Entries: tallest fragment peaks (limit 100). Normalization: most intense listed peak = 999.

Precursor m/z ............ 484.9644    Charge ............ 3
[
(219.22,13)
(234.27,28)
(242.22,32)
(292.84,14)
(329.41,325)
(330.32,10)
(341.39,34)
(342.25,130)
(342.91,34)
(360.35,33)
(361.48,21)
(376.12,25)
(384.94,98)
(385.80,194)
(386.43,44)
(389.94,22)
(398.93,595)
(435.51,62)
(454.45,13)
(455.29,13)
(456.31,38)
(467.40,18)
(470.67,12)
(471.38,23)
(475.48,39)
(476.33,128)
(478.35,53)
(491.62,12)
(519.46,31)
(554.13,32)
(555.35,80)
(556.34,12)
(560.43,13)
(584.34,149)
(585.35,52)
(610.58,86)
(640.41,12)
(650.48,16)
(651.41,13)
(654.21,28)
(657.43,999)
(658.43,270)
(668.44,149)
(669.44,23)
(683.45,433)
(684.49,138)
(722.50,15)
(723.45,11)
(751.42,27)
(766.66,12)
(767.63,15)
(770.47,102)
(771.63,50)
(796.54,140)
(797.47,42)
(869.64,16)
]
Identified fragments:
y2 +SK: 234.27
y6: 657.43
y6²⁺: 329.41
y7 +L: 770.47
y7²⁺: 385.80
y8²⁺ +V: 435.51
b5: 471.38
b6 +I: 584.34
b7 +V: 683.45
b7²⁺: 342.25
b8 +L: 796.54
b8²⁺: 398.93
b12²⁺: 610.58
b6 iso1: 585.35
y6 iso1: 658.43
b7 iso1: 684.49
y7 iso1: 771.63
b8 iso1: 797.47
First choice: KPSSAIVLPNVISK - 99%
Formula: C66H117N17O19; Calculated mass: 1451.8712 Da; Mass error: +0.1 ppm; Bond coverage: 5 of 13; Observed mass: 1451.871 Da; Stretches of unproven order: K1-A5, P9-I12, S13-K14

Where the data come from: The study covers Bathymodiolus thermophilus and Bathymodiolus azoricus. Recorded for this sample: material: gill tissue. Proteolysis was carried out with trypsin. Fragments were measured at unit resolution, so match them within 0.5 m/z.